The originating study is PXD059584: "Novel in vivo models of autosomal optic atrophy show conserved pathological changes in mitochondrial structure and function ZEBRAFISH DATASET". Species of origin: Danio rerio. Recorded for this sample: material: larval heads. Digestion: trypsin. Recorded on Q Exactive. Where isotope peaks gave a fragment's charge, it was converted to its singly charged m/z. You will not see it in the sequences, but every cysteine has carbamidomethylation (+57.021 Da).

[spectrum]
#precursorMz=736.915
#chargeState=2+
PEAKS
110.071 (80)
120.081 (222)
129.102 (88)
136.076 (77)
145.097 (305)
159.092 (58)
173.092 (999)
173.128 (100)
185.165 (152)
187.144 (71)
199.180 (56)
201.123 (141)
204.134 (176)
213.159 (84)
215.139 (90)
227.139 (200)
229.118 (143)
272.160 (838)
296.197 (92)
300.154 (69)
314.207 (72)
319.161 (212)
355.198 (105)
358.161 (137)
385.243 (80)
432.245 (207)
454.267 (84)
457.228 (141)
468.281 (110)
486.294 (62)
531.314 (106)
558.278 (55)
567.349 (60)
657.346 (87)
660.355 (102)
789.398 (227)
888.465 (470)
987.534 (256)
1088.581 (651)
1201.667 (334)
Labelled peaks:
| m/z | ion |
|---|---|
| 204.13 | y2 |
| 319.16 | y3 |
| 432.25 | y4 |
| 531.31 | y5 |
| 660.36 | y6 |
| 789.40 | y7 |
| 888.47 | y8 |
| 987.53 | y9 |
| 1088.58 | y10 |
| 1201.67 | y11 |
| 173.09 | b2 |
| 272.16 | b3 |
| 385.24 | b4 |
| 486.29 | b5 |
| 129.10 | y1-H2O |
| 468.28 | b5-H2O |
| 567.35 | b6-H2O |
| 145.10 | a2 |
| 173.13 | TV-CO internal |
| 185.17 | VI-CO internal |
| 187.14 | IT-CO internal |
| 201.12 | TV internal |
| 213.16 | VI internal |
| 215.14 | IT internal |
| 229.12 | VE internal |
| 296.20 | VIT-H2O internal |
| 314.21 | VIT internal |
| 358.16 | VEE internal |
| 457.23 | VVEE internal |
Top candidate: TAVITVVEEVIDGK (confidence 99%)
Protein's organism: Danio rerio | Neutral mass: 1471.815 Da | Order not fixed by the main ion series: T1-A2, G13-K14